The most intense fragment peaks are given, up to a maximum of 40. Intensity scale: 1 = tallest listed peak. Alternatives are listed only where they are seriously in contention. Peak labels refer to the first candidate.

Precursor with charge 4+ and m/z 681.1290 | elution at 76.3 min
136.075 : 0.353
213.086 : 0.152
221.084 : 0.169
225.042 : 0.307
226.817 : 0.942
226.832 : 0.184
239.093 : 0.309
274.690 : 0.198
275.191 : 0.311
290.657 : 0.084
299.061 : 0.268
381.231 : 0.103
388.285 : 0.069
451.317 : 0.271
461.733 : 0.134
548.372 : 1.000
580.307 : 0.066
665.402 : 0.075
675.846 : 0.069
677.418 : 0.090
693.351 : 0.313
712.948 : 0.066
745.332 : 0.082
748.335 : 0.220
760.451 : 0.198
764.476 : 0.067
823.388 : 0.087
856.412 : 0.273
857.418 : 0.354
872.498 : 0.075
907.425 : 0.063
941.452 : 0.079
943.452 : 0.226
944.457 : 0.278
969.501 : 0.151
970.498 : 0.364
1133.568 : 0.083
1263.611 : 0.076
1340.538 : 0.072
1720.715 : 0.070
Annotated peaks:
451.317  y1 +K[+304.2071]
764.476  y4 +DVV
712.948  y7^2+ +DLK[+304.2071]
580.307  b3 +[+304.2071]-GAM[+15.9949]
823.388  b5 +EN
970.498  b12-H2O^2+
Putative IDs:
1) [+304.2071]-GAM[+15.9949]ENVIDM[+15.9949]DLK[+304.2071]DVVK[+304.2071]: 0.90
Molecular formula: C99[13C]21H204N22[15N]6O37S2 | Monoisotopic mass: 2720.4910 Da | Precursor mass error: -1.5 ppm | Share of listed intensity explained: 11% | Bond coverage: 5 of 15 | Protein: Tail-specific protease (prc, Q6MP94) | Taxon: Bdellovibrio bacteriovorus

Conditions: The sample originates from Bdellovibrio bacteriovorus HD100. Sample conditions: strain: HD100 and K-12 MG1655; material: cell pellet; genotype: wild type; medium: Ca/HEPES buffer. The protein sample was treated with trypsin for digestion. Acquisition instrument: Orbitrap Fusion Lumos.